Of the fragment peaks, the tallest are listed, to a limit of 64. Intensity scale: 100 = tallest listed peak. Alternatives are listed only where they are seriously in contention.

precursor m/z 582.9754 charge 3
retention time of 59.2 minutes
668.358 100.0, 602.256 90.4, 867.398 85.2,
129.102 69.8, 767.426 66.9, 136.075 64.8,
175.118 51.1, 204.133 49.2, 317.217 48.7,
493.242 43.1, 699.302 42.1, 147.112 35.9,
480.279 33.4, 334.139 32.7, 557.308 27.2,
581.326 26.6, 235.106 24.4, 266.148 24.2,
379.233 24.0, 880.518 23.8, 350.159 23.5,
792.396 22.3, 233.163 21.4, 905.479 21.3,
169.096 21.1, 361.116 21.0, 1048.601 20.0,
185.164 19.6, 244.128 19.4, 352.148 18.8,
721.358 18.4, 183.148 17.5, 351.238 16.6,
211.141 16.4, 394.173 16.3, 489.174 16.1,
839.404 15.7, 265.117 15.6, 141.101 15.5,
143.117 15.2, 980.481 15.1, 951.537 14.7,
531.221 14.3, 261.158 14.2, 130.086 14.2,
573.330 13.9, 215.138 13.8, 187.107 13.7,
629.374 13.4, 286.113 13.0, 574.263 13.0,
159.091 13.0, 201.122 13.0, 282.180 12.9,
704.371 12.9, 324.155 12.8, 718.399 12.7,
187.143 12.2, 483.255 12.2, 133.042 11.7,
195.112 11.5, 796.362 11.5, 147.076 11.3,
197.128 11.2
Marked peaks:
147.112,y_1+ +K
204.133,y_2+ +G
317.217,y_3+ +L
480.279,y_4+ +Y
581.326,y_5+ +T
668.358,y_6+ +S
767.426,y_7+ +V
880.518,y_8+ +I
951.537,y_9+ +A
1048.601,y_10+ +P
573.330,y_11++ +P
531.221,b_5+
602.256,b_6+ +A
699.302,b_7+ +P
796.362,b_8+ +P
867.398,b_9+ +A
980.481,b_10+ +I
129.102,y_1-H2O+
130.086,y_1-NH3+
187.107,y_2-NH3+
143.117,a_2+
574.263,a_6+
839.404,a_9+
141.101,AP-CO internal
169.096,AP internal
195.112,PP internal
265.117,TY internal
266.148,APP internal
282.180,PAI internal
334.139,STY-H2O internal
352.148,STY internal
361.116,AC(cam)E internal
379.233,PPAI internal
133.042,imm C(cam)
136.075,imm Y
Call: LGAC(cam)EAPPAIVSTYLGK
Probability: 0.99
Alternative assignments: none close
Modifications: carbamidomethylation on C4
Elemental formula: C78H127N19O24S
Calculated monoisotopic mass: 1745.9022 Da
Precursor mass error: +1.2 ppm
Backbone bonds with an ion: 12 of 16
Protein match: GLNA, glutamine synthase (GLNA, B7G6Q6)
Protein's organism: Phaeodactylum tricornutum
Neutral mass: 1745.904 Da

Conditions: Species sampled: Phaeodactylum tricornutum. Sample conditions: material: cells. Proteolysis was carried out with trypsin. These spectra were measured on Q Exactive Plus.